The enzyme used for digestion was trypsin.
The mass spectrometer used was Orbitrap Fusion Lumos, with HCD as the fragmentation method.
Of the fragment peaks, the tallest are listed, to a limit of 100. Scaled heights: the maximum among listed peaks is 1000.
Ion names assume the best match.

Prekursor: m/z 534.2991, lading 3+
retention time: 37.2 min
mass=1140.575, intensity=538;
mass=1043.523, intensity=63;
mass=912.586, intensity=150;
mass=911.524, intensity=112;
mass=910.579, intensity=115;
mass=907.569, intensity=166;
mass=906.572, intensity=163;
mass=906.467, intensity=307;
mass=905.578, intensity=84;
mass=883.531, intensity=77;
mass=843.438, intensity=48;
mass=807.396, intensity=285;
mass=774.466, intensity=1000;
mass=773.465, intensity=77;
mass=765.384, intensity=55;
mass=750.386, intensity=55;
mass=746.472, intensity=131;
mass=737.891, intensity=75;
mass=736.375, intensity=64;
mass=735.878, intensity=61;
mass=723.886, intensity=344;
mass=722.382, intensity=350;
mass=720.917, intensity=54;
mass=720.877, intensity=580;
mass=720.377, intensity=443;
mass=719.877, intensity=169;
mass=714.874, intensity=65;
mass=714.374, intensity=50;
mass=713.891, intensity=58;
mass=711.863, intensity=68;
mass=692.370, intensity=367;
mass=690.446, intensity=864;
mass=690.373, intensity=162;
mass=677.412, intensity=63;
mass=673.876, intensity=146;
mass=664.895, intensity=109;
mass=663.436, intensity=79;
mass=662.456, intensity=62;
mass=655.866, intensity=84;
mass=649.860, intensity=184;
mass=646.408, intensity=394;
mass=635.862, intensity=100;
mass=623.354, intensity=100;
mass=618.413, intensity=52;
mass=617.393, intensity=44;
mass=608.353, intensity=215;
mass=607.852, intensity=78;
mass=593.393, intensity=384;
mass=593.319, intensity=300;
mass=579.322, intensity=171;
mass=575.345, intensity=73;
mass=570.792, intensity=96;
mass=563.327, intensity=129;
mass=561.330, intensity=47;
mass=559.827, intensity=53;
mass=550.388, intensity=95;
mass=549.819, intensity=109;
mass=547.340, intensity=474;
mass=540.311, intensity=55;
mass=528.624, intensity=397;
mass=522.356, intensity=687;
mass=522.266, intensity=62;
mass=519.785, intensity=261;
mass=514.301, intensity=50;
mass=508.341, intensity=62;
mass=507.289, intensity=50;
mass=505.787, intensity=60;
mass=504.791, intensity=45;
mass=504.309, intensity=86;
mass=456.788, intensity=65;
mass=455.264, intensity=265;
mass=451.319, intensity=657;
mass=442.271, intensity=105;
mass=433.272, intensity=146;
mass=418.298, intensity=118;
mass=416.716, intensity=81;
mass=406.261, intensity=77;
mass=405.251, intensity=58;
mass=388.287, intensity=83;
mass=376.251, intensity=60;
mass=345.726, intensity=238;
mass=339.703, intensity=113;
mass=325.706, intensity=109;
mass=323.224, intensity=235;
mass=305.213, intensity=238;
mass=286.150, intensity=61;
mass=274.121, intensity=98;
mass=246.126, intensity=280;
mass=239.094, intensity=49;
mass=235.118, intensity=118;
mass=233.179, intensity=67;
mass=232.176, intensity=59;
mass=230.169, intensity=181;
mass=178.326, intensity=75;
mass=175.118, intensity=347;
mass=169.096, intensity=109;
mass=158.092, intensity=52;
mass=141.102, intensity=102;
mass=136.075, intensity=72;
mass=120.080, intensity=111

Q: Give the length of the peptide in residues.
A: Length: 10 residues.

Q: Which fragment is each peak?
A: 175.118 (y1+); 563.327 (y4+); 692.370 (y5+); 807.396 (y6+); 906.467 (y7+); 1043.523 (y8+); 522.266 (y8++); 1140.575 (y9+); 570.792 (y9++); 455.264 (b5++); 519.785 (b6++); 593.319 (b7++); 649.860 (b8++); 713.891 (b9++); 158.092 (y1-NH3+); 286.150 (y2-NH3+); 677.412 (b3-H2O+); 339.703 (b3-NH3++); 528.624 (p-NH3+++); 120.080 (F immonium); 305.213 (tag ion)

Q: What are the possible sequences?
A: [TMTpro]-RPHVDEFLQR
Posterior probability: 0.99

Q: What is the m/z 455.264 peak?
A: The peak at m/z 455.264 is the ion b5++, which here means the first 5 residues (RPHVD), charge 2+.